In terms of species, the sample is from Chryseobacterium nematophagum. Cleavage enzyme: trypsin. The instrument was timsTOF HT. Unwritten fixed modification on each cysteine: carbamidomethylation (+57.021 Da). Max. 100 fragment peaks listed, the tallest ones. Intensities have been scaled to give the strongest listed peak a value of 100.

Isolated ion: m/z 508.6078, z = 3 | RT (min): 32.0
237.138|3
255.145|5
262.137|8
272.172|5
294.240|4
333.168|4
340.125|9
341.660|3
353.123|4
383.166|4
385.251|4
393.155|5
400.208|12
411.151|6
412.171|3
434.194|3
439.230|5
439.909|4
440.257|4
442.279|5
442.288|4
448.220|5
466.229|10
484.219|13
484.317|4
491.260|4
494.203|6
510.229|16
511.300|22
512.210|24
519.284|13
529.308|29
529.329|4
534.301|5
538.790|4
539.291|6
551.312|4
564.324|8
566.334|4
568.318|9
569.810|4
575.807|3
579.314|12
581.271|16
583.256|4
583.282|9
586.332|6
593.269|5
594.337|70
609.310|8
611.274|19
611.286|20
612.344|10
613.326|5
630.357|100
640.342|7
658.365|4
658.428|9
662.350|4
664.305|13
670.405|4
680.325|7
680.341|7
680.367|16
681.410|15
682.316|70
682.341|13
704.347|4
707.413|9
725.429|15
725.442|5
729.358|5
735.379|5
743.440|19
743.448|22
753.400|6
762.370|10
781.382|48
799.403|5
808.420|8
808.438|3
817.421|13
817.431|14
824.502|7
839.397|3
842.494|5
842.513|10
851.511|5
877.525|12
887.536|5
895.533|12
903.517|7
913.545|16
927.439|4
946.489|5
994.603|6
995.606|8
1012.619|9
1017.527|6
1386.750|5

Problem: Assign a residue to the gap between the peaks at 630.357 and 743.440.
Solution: The gap comes to 113.083. The residue that fits is leucine or isoleucine (L/I), residue mass 113.084.

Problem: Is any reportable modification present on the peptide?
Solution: None to report.

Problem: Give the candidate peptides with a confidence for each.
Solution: TADSHVAVITSGIPR [0.90]

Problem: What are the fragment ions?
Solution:
ion	m/z
y2 +PR	272.172
y3 +I	385.251
y4 +G	442.279
y5 +S	529.308
y6 +T	630.357
y7 +I	743.440
y8 +V	842.513
y9 +A	913.545
y10 +V	1012.619
b5	512.210
b6 +V	611.274
b7 +A	682.316
b7^2	341.660
b8 +V	781.382
y2-NH3	255.145
y5-H2O	511.300
y6-H2O	612.344
y6-NH3	613.326
y7-H2O	725.429
y8-H2O	824.502
y9-H2O	895.533
y10-H2O	994.603
y11-H2O^2	566.334
b5-H2O	494.203
b6-H2O	593.269
b7-H2O	664.305
a6	583.282
internal DSH	340.125
y10-H2O 13C	995.606
Likely also present: SLHTLFGDK (2+), giving b4 439.230, y4 466.229, y5 579.314, y7 817.421